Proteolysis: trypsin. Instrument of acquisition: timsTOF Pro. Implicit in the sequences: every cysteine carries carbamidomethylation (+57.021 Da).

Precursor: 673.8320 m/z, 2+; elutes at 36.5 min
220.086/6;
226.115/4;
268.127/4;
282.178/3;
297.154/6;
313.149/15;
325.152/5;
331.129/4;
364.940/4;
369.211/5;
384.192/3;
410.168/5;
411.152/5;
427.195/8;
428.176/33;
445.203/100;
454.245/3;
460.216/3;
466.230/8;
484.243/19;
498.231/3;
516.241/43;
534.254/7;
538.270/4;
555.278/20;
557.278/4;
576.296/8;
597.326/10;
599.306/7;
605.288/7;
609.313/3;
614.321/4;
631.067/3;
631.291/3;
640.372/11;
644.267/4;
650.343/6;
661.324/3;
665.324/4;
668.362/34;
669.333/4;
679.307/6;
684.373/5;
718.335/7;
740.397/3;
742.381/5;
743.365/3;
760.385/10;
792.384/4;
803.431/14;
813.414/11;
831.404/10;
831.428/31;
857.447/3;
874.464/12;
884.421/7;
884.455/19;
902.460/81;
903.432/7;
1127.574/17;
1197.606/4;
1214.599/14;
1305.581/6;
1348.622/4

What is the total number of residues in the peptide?
The peptide has 13 residues.

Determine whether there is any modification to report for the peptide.
No, none to report.

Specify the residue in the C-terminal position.
That is asparagine (N).

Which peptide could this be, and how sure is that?
APSIGELYAPQSN - secure, 99%

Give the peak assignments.
445.203 -> y4; 902.460 -> b9; 516.241 -> y5; 668.362 -> b7; 428.176 -> y4-NH3; 831.428 -> b8; 555.278 -> b6; 484.243 -> PSIGE internal; 884.455 -> b9-H2O; 1127.574 -> b11; 313.149 -> PQS internal; 1214.599 -> b12; 803.431 -> a8; 874.464 -> a9; 813.414 -> b8-H2O; 597.326 -> PSIGEL internal; 427.195 -> y4-H2O; 679.307 -> y6; 650.343 -> b7-H2O; 297.154 -> APQ internal; 369.211 -> b4; 331.129 -> y3-NH3; 665.324 -> parent-NH3++; 792.384 -> y7; 460.216 -> YAPQ internal; 498.231 -> y5-H2O

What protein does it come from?
TonB-dependent receptor (CCNA_02910, A0A0H3CBS1), residues 652 to 664.

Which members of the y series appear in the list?
y4, y5, y6 and y7.

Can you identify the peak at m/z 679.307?
The peak at m/z 679.307 is y6: the last 6 residues (YAPQSN), charge 1+.